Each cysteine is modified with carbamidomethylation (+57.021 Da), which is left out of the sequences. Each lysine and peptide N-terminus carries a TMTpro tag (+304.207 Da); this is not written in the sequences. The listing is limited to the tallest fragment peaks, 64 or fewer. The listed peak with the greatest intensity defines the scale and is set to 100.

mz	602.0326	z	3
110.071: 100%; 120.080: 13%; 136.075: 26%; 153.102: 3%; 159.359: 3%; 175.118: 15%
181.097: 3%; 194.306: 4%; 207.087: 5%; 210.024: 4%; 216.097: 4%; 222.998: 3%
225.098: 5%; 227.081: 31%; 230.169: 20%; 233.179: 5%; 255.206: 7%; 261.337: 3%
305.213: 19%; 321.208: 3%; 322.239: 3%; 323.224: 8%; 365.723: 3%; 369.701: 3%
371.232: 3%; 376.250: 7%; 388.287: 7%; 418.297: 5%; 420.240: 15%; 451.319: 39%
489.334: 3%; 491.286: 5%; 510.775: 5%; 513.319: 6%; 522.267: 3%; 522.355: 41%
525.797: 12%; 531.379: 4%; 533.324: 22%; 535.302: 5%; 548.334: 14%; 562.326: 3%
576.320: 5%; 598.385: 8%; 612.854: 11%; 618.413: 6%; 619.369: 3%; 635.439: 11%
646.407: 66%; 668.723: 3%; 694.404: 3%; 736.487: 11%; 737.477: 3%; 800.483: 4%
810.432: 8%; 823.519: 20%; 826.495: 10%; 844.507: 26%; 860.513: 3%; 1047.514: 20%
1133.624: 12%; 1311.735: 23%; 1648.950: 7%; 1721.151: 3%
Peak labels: 110.071 -> Imm-H, 207.087 -> int. HS-H2O, 225.098 -> int. HS, 305.213 -> intact tag, 420.240 -> b1, 451.319 -> y1, 491.286 -> b6²⁺, 522.355 -> y2, 525.797 -> b7-H2O²⁺, 533.324 -> b2, 576.320 -> b8-H2O²⁺, 618.413 -> a3, 635.439 -> y3, 646.407 -> b3, 736.487 -> y4, 823.519 -> y5, 826.495 -> b5-H2O, 844.507 -> b5
Best hit: DLLPTHSTIAK (confidence 99%)
Formula: C69[13C]14H140N16[15N]4O23 | Monoisotopic mass: 1803.0751 Da | Share of listed intensity explained: 55% | Cleavages seen: 9 of 10 | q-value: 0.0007 | Order taken from the database: P4-T5

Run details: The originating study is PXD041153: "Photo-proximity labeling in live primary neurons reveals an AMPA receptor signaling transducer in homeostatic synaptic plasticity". organism=Rattus norvegicus. Digestion was done with trypsin. Instrument of acquisition: Orbitrap Exploris 480. Where isotope peaks gave a fragment's charge, it was converted to its singly charged m/z.